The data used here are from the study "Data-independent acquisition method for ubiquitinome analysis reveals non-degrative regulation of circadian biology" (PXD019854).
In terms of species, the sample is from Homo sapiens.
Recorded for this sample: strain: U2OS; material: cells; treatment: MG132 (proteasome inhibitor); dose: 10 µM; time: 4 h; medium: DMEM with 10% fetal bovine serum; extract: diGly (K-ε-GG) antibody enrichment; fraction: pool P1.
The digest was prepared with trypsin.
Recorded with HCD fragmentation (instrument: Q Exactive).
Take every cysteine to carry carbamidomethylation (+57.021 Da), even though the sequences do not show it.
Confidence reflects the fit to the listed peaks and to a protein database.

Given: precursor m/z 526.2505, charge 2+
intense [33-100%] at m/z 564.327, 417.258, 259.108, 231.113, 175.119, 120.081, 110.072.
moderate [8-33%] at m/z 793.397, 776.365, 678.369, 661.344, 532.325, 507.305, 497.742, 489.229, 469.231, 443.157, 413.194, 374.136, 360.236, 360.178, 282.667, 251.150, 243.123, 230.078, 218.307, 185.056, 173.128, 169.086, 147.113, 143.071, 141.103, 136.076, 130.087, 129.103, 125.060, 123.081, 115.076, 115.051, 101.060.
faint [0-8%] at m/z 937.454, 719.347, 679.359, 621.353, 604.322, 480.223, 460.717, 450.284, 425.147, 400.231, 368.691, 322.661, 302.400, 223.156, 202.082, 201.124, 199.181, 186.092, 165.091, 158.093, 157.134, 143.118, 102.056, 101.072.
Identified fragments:
175.119 y1 +R
417.258 y2 +K(gg)
564.327 y3 +F
678.369 y4 +N
793.397 y5 +D
259.108 b2 +(pyro)-QF
374.136 b3 +D
158.093 y1-NH3
400.231 y2-NH3
661.344 y4-NH3
776.365 y5-NH3
231.113 a2
202.082 int. DN-CO
230.078 int. DN
101.072 imm Q
120.081 imm F
Rank 1: (pyro)-QFDNFK(gg)R 0.99
Mods: cyclisation to pyroglutamate on the N-terminus and a diglycine remnant of ubiquitin on K6; Monoisotopic mass: 1050.4883 Da; Cleavages seen: 5 of 6; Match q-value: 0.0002; From protein: Acidic fibroblast growth factor intracellular-binding protein (FIBP, O43427); Residues: 137-143; Taxon: Homo sapiens; Precursor neutral mass: 1050.486 Da; Stretches of unproven order: Q1-F2